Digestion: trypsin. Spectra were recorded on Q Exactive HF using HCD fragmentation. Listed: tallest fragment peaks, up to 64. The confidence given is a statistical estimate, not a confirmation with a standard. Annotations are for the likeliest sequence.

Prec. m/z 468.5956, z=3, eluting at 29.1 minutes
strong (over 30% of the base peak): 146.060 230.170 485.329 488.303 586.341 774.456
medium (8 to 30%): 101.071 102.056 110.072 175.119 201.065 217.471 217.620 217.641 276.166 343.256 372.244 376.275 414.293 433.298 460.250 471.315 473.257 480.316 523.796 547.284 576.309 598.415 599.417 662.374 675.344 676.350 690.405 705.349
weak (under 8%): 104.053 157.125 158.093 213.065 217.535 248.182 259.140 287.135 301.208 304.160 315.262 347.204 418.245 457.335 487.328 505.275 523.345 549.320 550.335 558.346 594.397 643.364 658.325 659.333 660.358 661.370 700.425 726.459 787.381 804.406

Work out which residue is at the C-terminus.
Arginine (R).

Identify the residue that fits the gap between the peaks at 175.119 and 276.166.
The spacing comes out at 101.047. That corresponds to threonine (T), residue mass 101.048.

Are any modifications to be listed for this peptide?
Yes, list a TMT 6/10/11-plex tag on the N-terminus.

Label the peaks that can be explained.
175.119 = y1; 276.166 = y2; 347.204 = y3; 418.245 = y4; 505.275 = y5; 576.309 = y6; 705.349 = y7; 473.257 = b2; 586.341 = b3; 158.093 = y1-NH3; 259.140 = y2-NH3; 558.346 = a3; 101.071 = immonium Q; 102.056 = immonium E; 230.170 = intact tag

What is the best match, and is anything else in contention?
(+229.16)-DQLLEASAATR [0.99]
Probably co-isolated: (+229.16)-LAAIQQSGVER (3+), giving 304.160 = y2; 414.293 = b2; 460.250 = y4; 485.329 = b3; 547.284 = y5; 598.415 = b4; 675.344 = y6